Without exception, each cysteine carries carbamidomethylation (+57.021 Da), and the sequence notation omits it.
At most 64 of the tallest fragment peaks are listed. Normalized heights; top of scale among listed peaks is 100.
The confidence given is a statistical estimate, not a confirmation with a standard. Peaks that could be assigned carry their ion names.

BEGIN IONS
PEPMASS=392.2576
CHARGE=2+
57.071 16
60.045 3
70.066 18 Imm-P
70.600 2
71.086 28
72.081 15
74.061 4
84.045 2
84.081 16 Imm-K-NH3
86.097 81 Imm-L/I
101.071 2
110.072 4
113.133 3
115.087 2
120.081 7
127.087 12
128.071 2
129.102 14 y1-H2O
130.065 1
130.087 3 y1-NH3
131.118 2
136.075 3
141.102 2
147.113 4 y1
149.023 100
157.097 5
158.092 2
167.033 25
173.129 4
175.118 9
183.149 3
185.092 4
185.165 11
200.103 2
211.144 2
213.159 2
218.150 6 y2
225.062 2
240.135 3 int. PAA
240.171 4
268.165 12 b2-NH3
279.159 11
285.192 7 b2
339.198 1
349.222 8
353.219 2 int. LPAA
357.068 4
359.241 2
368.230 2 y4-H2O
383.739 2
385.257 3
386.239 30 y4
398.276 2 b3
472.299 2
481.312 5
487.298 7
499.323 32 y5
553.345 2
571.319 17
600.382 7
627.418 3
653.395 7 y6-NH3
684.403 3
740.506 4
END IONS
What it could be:
- LK[+43.0058]LPAAK [60%]
- [+43.0058]-LKLPAAK [25%]
Observed mass: 782.501 Da

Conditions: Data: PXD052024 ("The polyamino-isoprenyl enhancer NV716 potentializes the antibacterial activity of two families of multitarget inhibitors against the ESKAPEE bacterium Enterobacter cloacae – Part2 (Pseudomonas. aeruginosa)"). Species of origin: Pseudomonas aeruginosa BWHPSA046. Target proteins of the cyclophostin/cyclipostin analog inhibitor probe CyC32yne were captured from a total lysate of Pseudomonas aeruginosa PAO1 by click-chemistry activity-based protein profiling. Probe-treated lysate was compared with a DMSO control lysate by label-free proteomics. Recorded for this sample: strain: PAO1; material: total cell lysate; extract: streptavidin enrichment of desthiobiotin-clicked proteins. Digestion protease: trypsin. The measurements were made on Q Exactive Plus. Peaks come from MaxQuant's processed lists, in which most multiply charged fragments are given as 1+.